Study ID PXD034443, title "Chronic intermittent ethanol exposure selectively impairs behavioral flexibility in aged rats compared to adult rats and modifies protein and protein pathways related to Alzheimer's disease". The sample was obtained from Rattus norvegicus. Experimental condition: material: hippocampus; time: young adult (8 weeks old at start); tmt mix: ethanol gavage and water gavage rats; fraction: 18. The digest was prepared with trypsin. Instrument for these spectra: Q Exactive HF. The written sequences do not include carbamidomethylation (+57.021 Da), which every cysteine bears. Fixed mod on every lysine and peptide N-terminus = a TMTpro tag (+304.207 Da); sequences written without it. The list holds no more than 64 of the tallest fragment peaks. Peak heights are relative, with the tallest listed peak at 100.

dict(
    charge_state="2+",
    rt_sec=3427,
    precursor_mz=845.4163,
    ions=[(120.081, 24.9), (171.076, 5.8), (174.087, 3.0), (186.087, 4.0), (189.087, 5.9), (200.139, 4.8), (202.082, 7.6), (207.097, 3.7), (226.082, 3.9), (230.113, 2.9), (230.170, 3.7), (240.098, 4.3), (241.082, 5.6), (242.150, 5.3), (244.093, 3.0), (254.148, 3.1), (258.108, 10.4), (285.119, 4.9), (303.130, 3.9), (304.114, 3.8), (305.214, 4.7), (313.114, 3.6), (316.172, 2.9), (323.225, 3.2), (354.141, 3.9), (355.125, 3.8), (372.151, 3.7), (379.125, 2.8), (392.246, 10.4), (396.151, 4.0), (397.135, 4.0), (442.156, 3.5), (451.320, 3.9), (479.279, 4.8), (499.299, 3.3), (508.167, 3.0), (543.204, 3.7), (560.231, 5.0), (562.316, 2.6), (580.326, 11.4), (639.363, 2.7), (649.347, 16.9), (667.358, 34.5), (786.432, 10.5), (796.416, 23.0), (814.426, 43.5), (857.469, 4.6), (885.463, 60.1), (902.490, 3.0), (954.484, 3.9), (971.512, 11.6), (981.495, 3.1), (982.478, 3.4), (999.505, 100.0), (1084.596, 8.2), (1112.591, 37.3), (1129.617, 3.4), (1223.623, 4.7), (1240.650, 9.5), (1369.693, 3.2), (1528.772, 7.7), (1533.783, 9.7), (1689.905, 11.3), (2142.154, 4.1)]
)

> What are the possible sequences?
SSTSFANIQENST (confidence 99%)

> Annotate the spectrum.
999.51 is b7, 885.46 is b6, 814.43 is b5, 1112.59 is b8, 667.36 is b4, 120.08 is Imm-F, 796.42 is b5-H2O, 649.35 is b4-H2O, 971.51 is a7, 580.33 is b3, 786.43 is a5, 392.25 is b1, 258.11 is internal QE, 1240.65 is b9, 1084.60 is a8, 202.08 is internal NS, 189.09 is y2-H2O, 242.15 is internal IQ, 560.23 is y5-H2O, 479.28 is b2, 305.21 is intact tag, 1223.62 is b9-NH3, 857.47 is a6, 240.10 is internal QE-H2O, 186.09 is internal AN, 303.13 is y3-H2O, 354.14 is internal QEN-H2O, 226.08 is internal EN-H2O, 304.11 is y3-NH3, 207.10 is y2, 372.15 is internal QEN, 982.48 is b7-NH3, 1369.69 is b10, 981.50 is b7-H2O, 244.09 is internal EN, 174.09 is internal NS-CO, 230.11 is internal QE-CO, 639.36 is a4, 562.32 is b3-H2O

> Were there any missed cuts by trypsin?
No missed sites.